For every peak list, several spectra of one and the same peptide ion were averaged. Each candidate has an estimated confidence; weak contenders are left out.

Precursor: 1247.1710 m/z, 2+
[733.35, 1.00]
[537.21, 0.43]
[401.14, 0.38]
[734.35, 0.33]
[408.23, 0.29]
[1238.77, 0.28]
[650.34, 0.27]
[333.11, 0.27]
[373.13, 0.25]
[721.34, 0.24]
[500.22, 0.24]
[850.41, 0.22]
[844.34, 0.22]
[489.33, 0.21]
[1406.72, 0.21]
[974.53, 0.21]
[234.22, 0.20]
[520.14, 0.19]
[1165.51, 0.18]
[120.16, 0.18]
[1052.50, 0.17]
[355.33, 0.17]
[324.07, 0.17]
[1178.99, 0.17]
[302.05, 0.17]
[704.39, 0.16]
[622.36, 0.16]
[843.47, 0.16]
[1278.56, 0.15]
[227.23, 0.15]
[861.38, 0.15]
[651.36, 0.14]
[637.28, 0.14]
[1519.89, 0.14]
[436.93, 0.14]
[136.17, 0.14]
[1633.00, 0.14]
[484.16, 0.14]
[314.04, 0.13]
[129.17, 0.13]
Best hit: NVGHEIAESDLLQLLQPFGVVSK (almost certain)
Mods: none
Formula: C112H181N29O35
Monoisotopic mass: 2492.3275 Da
Intensity explained: 67%
Stretches of unproven order: N1-H4, S9-D10, P17-F18, G19-V20, S22-K23
Fragment ions:
120.16: imm(F)
129.17: y1-H2O
234.22: y2
333.11: y3
408.23: b4
489.33: y5
520.14: b5-NH3
537.21: b5
622.36: a6
650.34: b6
651.36: b6 iso1
704.39: b7-NH3
721.34: b7
733.35: y7
734.35: y7 iso1
843.47: y8-H2O
850.41: b8
861.38: y8
974.53: y9
1052.50: b10
1165.51: b11
1278.56: b12
1406.72: b13
1519.89: b14
1633.00: b15

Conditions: Source organism: Zea mays. Ion dissociation was performed by HCD. The fragment scans are low resolution (about ±0.5 m/z).